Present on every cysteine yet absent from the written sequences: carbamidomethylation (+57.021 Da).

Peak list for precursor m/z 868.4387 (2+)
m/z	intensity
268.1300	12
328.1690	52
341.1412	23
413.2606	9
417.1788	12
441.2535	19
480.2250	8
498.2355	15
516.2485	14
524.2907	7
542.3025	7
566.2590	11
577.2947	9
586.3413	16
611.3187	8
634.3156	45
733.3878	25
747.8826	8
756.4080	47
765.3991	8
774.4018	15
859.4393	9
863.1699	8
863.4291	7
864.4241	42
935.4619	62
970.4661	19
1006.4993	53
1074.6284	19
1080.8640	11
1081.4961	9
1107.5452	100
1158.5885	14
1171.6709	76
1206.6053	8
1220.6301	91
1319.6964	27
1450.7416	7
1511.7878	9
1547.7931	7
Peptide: STPMVITAAMVGAETTR
Assignment confidence: confident, 99%
Mods: none
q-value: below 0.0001
Precursor neutral mass: 1734.863 Da
Annotation: y5 at 577.2947; y6 at 634.3156; y7 at 733.3878; y8 at 864.4241; y9 at 935.4619; y10 at 1006.4993; y11 at 1107.5452; y12 at 1220.6301; y13 at 1319.6964; y14 at 1450.7416; y15 at 1547.7931; y15 2+ at 774.4018; b4 at 417.1788; b5 at 516.2485; y15-H2O 2+ at 765.3991; b3-H2O at 268.1300; b5-H2O at 498.2355; b6-H2O at 611.3187; prec-H2O 2+ at 859.4393; internal PMV at 328.1690; internal PMVI at 441.2535; internal PMVIT at 542.3025

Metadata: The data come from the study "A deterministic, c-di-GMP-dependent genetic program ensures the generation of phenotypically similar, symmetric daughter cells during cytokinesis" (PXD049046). The sample under study is from Myxococcus xanthus. Conditions of this sample: material: cells; treatment: biotin 100 µM and cephalexin 35 µg/ml; time: 4 h; medium: 1% CTT liquid medium; extract: streptavidin enrichment of biotinylated proteins, on-bead tryptic digest. Proteolytic enzyme: trypsin. Acquisition details: instrument Orbitrap Exploris 480, fragmentation HCD.